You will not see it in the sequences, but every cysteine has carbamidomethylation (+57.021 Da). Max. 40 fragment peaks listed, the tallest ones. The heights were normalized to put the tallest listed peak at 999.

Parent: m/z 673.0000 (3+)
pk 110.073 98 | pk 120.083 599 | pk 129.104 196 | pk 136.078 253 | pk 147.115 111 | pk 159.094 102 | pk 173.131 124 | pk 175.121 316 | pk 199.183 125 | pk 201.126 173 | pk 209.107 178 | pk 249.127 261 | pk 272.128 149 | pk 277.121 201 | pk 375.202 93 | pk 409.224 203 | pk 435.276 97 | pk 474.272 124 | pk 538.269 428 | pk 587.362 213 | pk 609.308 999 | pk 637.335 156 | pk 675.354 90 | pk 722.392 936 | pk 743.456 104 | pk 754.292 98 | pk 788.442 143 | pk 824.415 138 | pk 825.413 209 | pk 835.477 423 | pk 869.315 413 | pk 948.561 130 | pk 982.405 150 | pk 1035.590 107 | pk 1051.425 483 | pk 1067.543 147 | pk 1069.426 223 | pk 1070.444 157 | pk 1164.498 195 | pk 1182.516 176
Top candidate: AHWDDEDISLLLAEAYR
Conf.: 99%
Modifications: none | Theoretical neutral mass: 2015.9589 Da | Intensity explained: 67% | Protein match: TBC1 domain family member 22A (TBC1D22A, Q8WUA7) | Position in protein: 487-503 | Organism: Homo sapiens | Neutral mass: 2015.978 Da
Peak annotations: H immonium (110.073), Y immonium (136.078), W immonium (159.094), IS-CO internal (173.131), y1 (175.121), IS internal (201.126), b2 (209.107), AEA internal (272.128), y3 (409.224), y4 (538.269), y5 (609.308), y6 (722.392), b6 (754.292), y7 (835.477), b7 (869.315), y8 (948.561), b8 (982.405), y9 (1035.590), b9-H2O (1051.425), b9 (1069.426), b10-H2O (1164.498), b10 (1182.516)

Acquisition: The sample was taken from Homo sapiens. Fragmentation method: HCD.